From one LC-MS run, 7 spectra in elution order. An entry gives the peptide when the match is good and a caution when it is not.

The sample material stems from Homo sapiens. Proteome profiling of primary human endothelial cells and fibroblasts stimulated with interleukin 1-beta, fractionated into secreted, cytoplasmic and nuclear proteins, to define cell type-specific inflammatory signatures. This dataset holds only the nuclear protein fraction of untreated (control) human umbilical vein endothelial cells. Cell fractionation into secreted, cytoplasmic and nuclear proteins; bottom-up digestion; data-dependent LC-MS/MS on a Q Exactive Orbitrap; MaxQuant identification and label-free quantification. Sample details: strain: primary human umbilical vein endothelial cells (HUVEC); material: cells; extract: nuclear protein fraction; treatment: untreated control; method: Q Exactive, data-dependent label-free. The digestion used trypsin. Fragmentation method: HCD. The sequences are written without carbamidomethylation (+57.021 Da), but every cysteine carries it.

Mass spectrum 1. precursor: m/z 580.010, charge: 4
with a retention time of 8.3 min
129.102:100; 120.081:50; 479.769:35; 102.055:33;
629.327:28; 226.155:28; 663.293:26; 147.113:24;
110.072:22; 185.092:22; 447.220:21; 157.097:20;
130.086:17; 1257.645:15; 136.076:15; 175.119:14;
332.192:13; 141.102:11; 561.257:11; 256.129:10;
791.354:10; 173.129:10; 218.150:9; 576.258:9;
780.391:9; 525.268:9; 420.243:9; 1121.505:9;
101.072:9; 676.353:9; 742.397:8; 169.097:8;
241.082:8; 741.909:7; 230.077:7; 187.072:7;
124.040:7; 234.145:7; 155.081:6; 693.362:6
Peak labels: 147.113 is y1 +K; 218.150 is y2 +A; 332.192 is y3 +N; 447.220 is y4 +N[Deamidated]; 576.258 is y5 +E; 663.293 is y6 +S; 791.354 is y8 +GA; 1121.505 is b10; 561.257 is b10 2+; 129.102 is y1-H2O; 130.086 is y1-NH3; 230.077 is internal DGG; 102.055 is immonium E; 120.081 is immonium F
Potential peptides:
* KFEKTEDGGEFEEGASEN[Deamidated]NAK - leaning, 80%
* KFEKTEDGGEFEEGASENN[Deamidated]AK - doubtful, 5%
The fragments leave the site open.
Species: Homo sapiens

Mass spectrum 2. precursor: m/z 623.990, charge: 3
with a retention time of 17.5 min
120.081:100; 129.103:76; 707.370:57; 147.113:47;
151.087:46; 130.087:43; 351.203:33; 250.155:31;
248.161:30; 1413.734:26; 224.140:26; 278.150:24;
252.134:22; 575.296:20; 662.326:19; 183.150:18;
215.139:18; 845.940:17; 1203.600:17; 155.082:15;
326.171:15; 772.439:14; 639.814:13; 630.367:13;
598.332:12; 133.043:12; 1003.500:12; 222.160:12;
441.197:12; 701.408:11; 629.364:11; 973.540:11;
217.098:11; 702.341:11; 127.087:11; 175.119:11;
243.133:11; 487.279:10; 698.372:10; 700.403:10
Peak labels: 147.113 is y1 +K; 248.161 is y2 +T; 973.540 is y9; 487.279 is y9 2+; 1203.600 is y11 +DD; 1413.734 is y13 +PL; 707.370 is y13 2+; 129.103 is y1-H2O; 130.087 is y1-NH3; 698.372 is y13-H2O 2+; 326.171 is internal PLD; 441.197 is internal PLDD
Potential peptides:
* [Acetyl]-M[Oxidation]APVPLDDSNRPASLTK - fairly confident, 90%
Monoisotopic mass: 1868.9302 Da; Cleavages seen: 5 of 16; Species: Homo sapiens

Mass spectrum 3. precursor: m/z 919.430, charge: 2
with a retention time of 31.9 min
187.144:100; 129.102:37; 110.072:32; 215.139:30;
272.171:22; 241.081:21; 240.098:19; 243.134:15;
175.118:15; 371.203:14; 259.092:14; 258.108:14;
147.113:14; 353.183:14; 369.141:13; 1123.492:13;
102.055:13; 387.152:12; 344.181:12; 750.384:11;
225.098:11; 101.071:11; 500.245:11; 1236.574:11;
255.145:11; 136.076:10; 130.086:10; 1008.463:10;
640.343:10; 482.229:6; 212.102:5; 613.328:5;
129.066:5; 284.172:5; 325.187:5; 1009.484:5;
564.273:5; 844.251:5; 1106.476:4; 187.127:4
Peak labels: 147.113 is y1 +K; 284.172 is y2 +H; 371.203 is y3 +S; 500.245 is y4 +E; 613.328 is y5 +L; 750.384 is y6 +H; 1008.463 is y8 +EE; 1123.492 is y9 +D; 1236.574 is y10 +L; 215.139 is b2 +TI; 344.181 is b3 +E; 129.102 is y1-H2O; 130.086 is y1-NH3; 482.229 is y4-H2O; 1106.476 is y9-NH3; 187.144 is a2; 225.098 is internal SH; 240.098 is internal EQ-H2O; 241.081 is internal EE-H2O; 243.134 is internal IE; 258.108 is internal EQ; 259.092 is internal EE; 369.141 is internal EEQ-H2O; 387.152 is internal EEQ; 101.071 is immonium Q; 102.055 is immonium E; 110.072 is immonium H
Potential peptides:
* TIEEQLDEEHLESHK picked at isotope +1 - tentative, 50%
* TIEEQ[Deamidated]LDEEHLESHK - tentative, 40%
The extra dalton could be deamidation or an isotope peak.
Species: Homo sapiens

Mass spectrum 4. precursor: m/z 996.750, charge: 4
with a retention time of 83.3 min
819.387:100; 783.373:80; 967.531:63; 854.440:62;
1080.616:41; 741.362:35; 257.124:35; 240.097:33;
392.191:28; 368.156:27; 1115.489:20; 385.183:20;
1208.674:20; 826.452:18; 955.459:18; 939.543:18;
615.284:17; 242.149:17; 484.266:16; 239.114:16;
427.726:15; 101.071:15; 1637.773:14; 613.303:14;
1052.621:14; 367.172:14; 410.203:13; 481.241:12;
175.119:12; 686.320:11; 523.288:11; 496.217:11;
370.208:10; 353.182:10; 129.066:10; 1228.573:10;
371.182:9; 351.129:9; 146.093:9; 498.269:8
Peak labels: 175.119 is y1 +R; 615.284 is y5; 686.320 is y6 +A; 783.373 is y7 +P; 392.191 is y7 2+; 955.459 is y9 +TA; 1115.489 is y10 +C; 1228.573 is y11 +L; 1637.773 is y15; 819.387 is y15 2+; 484.266 is b4; 613.303 is b5 +E; 741.362 is b6 +Q; 371.182 is b6 2+; 854.440 is b7 +L; 427.726 is b7 2+; 967.531 is b8 +L; 1080.616 is b9 +L; 1208.674 is b10 +Q; 826.452 is a7; 939.543 is a8; 1052.621 is a9; 242.149 is internal QL; 257.124 is internal QQ; 370.208 is internal QLQ; 385.183 is internal QQQ; 410.203 is internal QPPS; 498.269 is internal QLQQ; 523.288 is internal PPSQL; 101.071 is immonium Q
Potential peptides:
* RAQQEQLLLQKQLQQQQQQPPSQLCTAPASSHER picked at isotope +1 - doubtful, 20%
* RAQQEQLLLQKQLQQQQQQ[Deamidated]PPSQLCTAPASSHER - doubtful, 10%
* RAQQEQLLLQKQLQ[Deamidated]QQQQQPPSQLCTAPASSHER - doubtful, 10%
* RAQQEQLLLQKQLQQQ[Deamidated]QQQPPSQLCTAPASSHER - doubtful, 10%

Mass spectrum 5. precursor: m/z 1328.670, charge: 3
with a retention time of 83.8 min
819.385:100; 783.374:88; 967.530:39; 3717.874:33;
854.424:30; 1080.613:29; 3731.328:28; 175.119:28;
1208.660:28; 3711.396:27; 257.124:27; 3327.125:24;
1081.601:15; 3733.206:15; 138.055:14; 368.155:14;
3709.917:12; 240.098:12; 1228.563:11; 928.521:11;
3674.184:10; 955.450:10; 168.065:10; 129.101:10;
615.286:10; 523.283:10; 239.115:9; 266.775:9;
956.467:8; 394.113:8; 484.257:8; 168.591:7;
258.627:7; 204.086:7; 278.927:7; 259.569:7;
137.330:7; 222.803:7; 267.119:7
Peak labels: 175.119 is y1 +R; 615.286 is y5; 783.374 is y7 +PA; 854.424 is y8 +A; 955.450 is y9 +T; 1228.563 is y11 +LC; 819.385 is y15 2+; 484.257 is b4; 967.530 is b8; 1080.613 is b9 +L; 1208.660 is b10 +Q; 257.124 is internal QQ; 523.283 is internal PPSQL
Potential peptides:
* RAQQEQLLLQKQLQQQQQQ[Deamidated]PPSQLCTAPASSHER - doubtful, 15%
* RAQQEQLLLQKQLQQQQQ[Deamidated]QPPSQLCTAPASSHER - doubtful, 10%
* RAQQEQLLLQKQLQ[Deamidated]QQQQQPPSQLCTAPASSHER - doubtful, 10%
* RAQQEQLLLQKQLQQ[Deamidated]QQQQPPSQLCTAPASSHER - doubtful, 10%
The fragments leave the site open.

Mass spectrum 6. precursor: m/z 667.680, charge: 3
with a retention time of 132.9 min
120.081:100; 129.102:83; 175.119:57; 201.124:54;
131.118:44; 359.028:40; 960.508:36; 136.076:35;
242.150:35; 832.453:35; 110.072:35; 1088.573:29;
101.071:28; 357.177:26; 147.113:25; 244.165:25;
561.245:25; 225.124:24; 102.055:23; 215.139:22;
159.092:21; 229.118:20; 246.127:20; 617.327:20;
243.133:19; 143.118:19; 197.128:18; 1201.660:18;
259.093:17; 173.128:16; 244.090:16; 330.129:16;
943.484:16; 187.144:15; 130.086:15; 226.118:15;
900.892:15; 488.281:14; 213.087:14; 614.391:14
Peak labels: 175.119 is y1 +R; 488.281 is y4 +ELA; 617.327 is y5 +E; 832.453 is y7 +SK; 960.508 is y8 +Q; 1088.573 is y9 +Q; 1201.660 is y10 +L; 242.150 is b2 +LQ; 357.177 is b3 +D; 943.484 is y8-NH3; 225.124 is b2-NH3; 330.129 is internal EEA; 101.071 is immonium Q; 102.055 is immonium E
Potential peptides:
* LQDLEEALQQSKEELAR picked at isotope +1 - fairly confident, 90%
Monoisotopic mass: 1999.0222 Da; Cleavages seen: 9 of 16; Species: Homo sapiens

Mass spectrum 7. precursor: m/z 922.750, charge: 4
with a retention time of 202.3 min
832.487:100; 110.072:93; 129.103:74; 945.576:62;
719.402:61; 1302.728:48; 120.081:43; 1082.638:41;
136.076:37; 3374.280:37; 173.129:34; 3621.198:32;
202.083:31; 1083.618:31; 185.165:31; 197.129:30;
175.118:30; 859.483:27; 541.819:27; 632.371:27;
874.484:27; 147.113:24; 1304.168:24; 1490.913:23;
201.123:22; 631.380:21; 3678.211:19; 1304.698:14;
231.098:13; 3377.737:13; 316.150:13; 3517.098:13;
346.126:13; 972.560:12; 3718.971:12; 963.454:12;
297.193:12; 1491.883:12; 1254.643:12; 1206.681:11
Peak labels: 175.118 is y1 +R; 632.371 is y6; 719.402 is y7 +S; 832.487 is y8 +L; 945.576 is y9 +L; 1082.638 is y10 +H; 541.819 is y10 2+; 1490.913 is y14; 202.083 is b2 +NS; 173.129 is internal LS-CO; 197.129 is internal VP; 201.123 is internal LS; 231.098 is internal TE; 297.193 is internal AKP; 110.072 is immonium H
Potential peptides:
* NSATEAAKPAKPDEKGEM[Oxidation]QVVPVLVHLLSAISSVR - tentative, 60%